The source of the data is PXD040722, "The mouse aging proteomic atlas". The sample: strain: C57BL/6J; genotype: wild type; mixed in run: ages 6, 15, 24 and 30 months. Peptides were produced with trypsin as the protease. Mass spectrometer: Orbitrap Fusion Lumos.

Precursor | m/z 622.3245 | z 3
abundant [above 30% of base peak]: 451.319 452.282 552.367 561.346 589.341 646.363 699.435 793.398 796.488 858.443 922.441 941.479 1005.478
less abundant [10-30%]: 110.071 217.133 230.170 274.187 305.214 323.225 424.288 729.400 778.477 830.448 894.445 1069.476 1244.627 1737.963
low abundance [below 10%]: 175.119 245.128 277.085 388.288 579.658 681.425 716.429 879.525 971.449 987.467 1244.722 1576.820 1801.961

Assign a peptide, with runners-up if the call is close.
[+304.2071]-FHGM[+15.9949]EM[+15.9949]PFTK[+304.2071]
Confidence in the match: high, 99%

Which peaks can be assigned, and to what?
451.319	y1
552.367	y2
699.435	y3
796.488	y4
452.282	b1
589.341	b2
646.363	b3
793.398	b4
922.441	b5
1069.476	b6
681.425	y3-H2O
778.477	y4-H2O
879.525	y5-CH4SO
729.400	b4-CH4SO
858.443	b5-CH4SO
1005.478	b6-CH4SO
424.288	a1
561.346	a2
894.445	a5
217.133	internal PF-CO
245.128	internal PF
277.085	internal M[+15.9949]E
110.071	imm H
305.214	cleaved tag

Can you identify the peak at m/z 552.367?
The signal at m/z 552.367 corresponds to y2, namely the last 2 residues (TK), charge 1+.

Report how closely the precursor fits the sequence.
The error is +0.4 ppm relative to the theoretical m/z of 622.3242.